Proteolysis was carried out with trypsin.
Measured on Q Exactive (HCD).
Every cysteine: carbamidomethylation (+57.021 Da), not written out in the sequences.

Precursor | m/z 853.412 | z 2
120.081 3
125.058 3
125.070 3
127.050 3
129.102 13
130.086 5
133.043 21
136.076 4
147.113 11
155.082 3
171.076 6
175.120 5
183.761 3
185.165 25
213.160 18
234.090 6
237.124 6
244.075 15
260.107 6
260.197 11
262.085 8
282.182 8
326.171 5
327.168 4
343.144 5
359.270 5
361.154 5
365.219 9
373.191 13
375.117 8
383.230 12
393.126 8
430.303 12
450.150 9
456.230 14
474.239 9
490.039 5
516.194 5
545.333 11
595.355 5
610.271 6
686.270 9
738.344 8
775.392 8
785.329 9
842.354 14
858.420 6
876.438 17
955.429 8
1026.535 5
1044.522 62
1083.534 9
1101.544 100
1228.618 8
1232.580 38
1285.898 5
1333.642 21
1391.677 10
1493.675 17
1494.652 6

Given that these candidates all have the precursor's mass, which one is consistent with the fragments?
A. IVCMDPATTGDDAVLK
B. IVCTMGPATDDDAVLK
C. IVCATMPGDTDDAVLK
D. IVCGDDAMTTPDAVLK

The peptide is IVCTMGPATDDDAVLK (B). b and y ions matched: 9 for A, 15 for B, 10 for C and 9 for D.

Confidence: confident, 99%
Interpreted peaks:
129.102	y1-H2O
130.086	y1-NH3
133.043	immonium C(cam)
147.113	y1
155.082	internal GP
185.165	a2
213.160	b2
234.090	internal CT-CO
244.075	internal CT-H2O
260.107	internal VC
260.197	y2
262.085	internal CT
327.168	internal GPAT
343.144	internal VCT-H2O
359.270	y3
361.154	internal VCT
373.191	b3
375.117	internal CTM-H2O
393.126	internal CTM
430.303	y4
450.150	internal CTMG
456.230	b4-H2O
474.239	b4
545.333	y5
775.392	y7
858.420	y8-H2O
876.438	y8
1044.522	y10
1083.534	y11-H2O
1101.544	y11
1232.580	y12
1333.642	y13
1493.675	y14